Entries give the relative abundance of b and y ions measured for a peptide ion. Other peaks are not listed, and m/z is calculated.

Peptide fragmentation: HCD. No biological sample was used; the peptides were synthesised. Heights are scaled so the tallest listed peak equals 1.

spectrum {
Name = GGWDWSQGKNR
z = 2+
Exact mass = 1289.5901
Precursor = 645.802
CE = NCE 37
# mz|I(rel)|Annotation
115.050|0.030|b2
175.119|0.170|y1
289.162|0.120|y2
301.130|0.190|b3
345.188|0.050|y6++
416.156|0.210|b4
417.257|0.060|y3
438.228|0.080|y7++
474.278|0.360|y4
495.741|0.070|y8++
588.781|0.020|y9++
602.236|0.030|b5
602.337|0.290|y5
617.292|0.020|y10++
689.369|1.000|y6
875.448|0.580|y7
990.475|0.440|y8
1176.554|0.010|y9
}

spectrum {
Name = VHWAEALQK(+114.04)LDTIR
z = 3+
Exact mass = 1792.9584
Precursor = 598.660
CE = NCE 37
# mz|I(rel)|Annotation
175.119|0.290|y1
237.135|0.800|b2
288.203|0.070|y2
312.150|0.040|b5++
389.251|0.530|y3
423.214|0.330|b3
430.253|0.040|y6++
494.251|0.110|b4
504.278|0.730|y4
617.362|1.000|y5
623.294|0.230|b5
694.331|0.520|b6
779.423|0.060|y12++
807.415|0.150|b7
859.500|0.600|y6
935.473|0.100|b8
987.558|0.310|y7
1100.642|0.080|y8
1171.679|0.080|y9
1300.722|0.060|y10
1371.759|0.040|y11
}

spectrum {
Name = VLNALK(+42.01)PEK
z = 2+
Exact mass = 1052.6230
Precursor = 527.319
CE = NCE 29
# mz|I(rel)|Annotation
147.113|0.050|y1
213.160|0.340|b2
276.155|0.010|y2
327.203|0.110|b3
364.221|0.010|y6++
373.208|0.440|y3
398.240|0.070|b4
421.243|0.030|y7++
477.785|0.050|y8++
511.324|0.020|b5
543.314|0.220|y4
656.398|0.230|y5
681.429|0.020|b6
727.435|0.250|y6
841.478|1.000|y7
954.562|0.130|y8
}

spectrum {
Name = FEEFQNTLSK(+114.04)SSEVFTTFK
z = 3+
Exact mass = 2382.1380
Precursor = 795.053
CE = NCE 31
# mz|I(rel)|Annotation
147.113|0.130|y1
277.118|1.000|b2
294.181|0.220|y2
395.229|0.250|y3
406.161|0.390|b3
496.277|0.290|y4
553.229|0.080|b4
643.345|0.460|y5
644.333|0.270|y10++
681.288|0.080|b5
687.849|0.210|y11++
742.413|0.280|y6
744.391|0.080|y12++
794.914|0.370|y13++
851.936|0.110|y14++
871.456|0.260|y7
896.378|0.080|b7
915.965|0.050|y15++
958.488|0.450|y8
989.499|0.180|y16++
1009.463|0.070|b8
1045.520|0.920|y9
1054.021|0.170|y17++
1118.542|0.060|y18++
1119.023|0.060|b18++
1287.658|0.120|y10
1374.690|0.290|y11
1487.774|0.070|y12
1588.822|0.060|y13
1702.865|0.040|y14
}

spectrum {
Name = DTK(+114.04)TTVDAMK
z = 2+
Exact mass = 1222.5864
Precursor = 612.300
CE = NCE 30
# mz|I(rel)|Annotation
147.113|0.170|y1
217.082|0.070|b2
278.153|0.110|y2
349.190|0.180|y3
459.220|0.230|b3
464.217|0.190|y4
504.263|0.410|y8++
554.787|0.230|y9++
560.267|0.060|b4
563.286|0.120|y5
661.315|0.010|b5
664.333|0.390|y6
760.384|0.020|b6
765.381|1.000|y7
875.411|0.020|b7
946.448|0.020|b8
1007.519|0.180|y8
1077.488|0.010|b9
}

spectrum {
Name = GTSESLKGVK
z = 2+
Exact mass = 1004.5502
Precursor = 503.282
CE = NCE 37
# mz|I(rel)|Annotation
147.113|1.000|y1
159.076|0.620|b2
246.181|0.090|y2
303.203|0.770|y3
316.211|0.210|y6++
380.732|0.060|y7++
424.248|0.440|y8++
431.298|0.630|y4
474.772|0.070|y9++
544.382|0.260|y5
631.414|0.990|y6
760.456|0.460|y7
847.488|0.860|y8
}

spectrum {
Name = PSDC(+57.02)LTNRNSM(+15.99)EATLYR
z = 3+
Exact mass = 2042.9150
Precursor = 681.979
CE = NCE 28
# mz|I(rel)|Annotation
175.119|0.080|y1
185.092|0.160|b2
300.119|0.130|b3
338.182|0.010|y2
451.266|0.020|y3
460.150|0.070|b4
472.716|0.020|b8++
493.734|0.010|y8++
529.738|0.020|b9++
552.314|0.070|y4
573.234|0.070|b5
623.351|0.110|y5
628.806|0.040|y10++
674.281|0.020|b6
685.828|0.120|y11++
711.293|0.040|b12++
736.352|0.370|y12++
746.811|0.020|b13++
752.394|0.090|y6
792.894|0.220|y13++
797.335|0.010|b14++
872.909|0.330|y14++
899.429|0.040|y7
930.422|0.550|y15++
973.938|1.000|y16++
986.461|0.020|y8
1058.468|0.010|b9
1100.504|0.010|y9
}